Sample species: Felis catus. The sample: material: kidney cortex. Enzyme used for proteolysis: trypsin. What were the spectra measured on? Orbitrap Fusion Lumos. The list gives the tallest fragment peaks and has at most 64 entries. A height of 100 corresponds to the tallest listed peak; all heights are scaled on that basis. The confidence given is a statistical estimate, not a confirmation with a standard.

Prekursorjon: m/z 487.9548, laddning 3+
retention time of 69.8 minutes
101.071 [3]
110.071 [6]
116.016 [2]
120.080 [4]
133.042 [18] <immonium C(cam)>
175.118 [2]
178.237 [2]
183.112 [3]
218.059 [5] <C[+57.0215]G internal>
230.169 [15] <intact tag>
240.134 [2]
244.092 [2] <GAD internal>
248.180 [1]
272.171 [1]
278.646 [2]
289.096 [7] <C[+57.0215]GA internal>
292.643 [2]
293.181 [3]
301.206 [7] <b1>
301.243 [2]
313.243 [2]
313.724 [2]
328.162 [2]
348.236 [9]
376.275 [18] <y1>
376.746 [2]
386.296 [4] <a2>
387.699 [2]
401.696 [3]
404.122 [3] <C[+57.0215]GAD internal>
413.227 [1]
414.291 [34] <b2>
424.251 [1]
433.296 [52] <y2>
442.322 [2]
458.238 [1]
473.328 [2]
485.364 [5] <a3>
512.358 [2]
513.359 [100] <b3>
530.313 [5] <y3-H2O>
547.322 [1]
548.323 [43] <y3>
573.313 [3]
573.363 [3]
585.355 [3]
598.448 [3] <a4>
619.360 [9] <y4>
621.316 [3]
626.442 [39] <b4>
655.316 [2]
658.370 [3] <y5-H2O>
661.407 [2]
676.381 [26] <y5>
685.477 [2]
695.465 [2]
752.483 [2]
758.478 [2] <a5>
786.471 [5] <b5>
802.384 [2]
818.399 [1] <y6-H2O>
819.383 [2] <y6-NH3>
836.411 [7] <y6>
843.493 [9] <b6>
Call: [+229.1629]-AIVIC[+57.0215]GADGK[+229.1629]
Confidence in the match: 99%
Competing matches: none close
Modified residues: a TMT 6/10/11-plex tag on the N-terminus, carbamidomethylation on C5 and a TMT 6/10/11-plex tag on K10
Molecular formula: C58[13C]8H114N14[15N]2O18S
Calculated monoisotopic mass: 1460.8427 Da
Precursor error: -0.1 ppm
Matched intensity: 82%
Bond coverage: 9 of 9
Protein's organism: Felis catus
Stretches of unproven order: none